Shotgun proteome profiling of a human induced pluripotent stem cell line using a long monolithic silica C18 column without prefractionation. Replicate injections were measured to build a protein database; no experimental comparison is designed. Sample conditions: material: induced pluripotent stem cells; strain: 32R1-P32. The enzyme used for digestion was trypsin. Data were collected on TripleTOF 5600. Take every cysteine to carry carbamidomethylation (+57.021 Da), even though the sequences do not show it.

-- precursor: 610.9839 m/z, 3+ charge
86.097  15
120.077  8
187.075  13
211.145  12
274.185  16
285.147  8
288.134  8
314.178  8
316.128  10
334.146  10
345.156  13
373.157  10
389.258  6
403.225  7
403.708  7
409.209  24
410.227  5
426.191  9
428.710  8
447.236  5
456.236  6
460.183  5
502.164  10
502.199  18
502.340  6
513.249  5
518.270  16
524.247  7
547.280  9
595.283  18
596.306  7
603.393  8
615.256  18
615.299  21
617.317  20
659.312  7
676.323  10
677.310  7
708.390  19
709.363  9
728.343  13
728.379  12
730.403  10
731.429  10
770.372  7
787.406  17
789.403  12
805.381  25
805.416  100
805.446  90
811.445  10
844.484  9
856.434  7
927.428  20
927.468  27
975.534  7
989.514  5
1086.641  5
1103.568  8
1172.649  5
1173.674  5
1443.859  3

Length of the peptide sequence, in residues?
It has 17 residues.

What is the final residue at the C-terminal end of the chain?
R = arginine.

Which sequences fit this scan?
(pyro)-QGFGELLQAVPLADSFR
Est. probability: 0.99
Lower-ranked matches: -

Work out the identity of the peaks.
805.42,y7
927.47,b9
595.28,y5
502.20,b5
787.41,y7-H2O
86.10,imm L/I
345.16,a4
728.38,b7
373.16,b4
316.13,b3
1103.57,y10
288.13,a3
975.53,y9
524.25,y4
856.43,b8

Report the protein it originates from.
DNA repair nuclease/redox regulator APEX1 (APEX1, P27695), residues 238 to 254.

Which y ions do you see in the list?
y4, y5, y7, y9 and y10.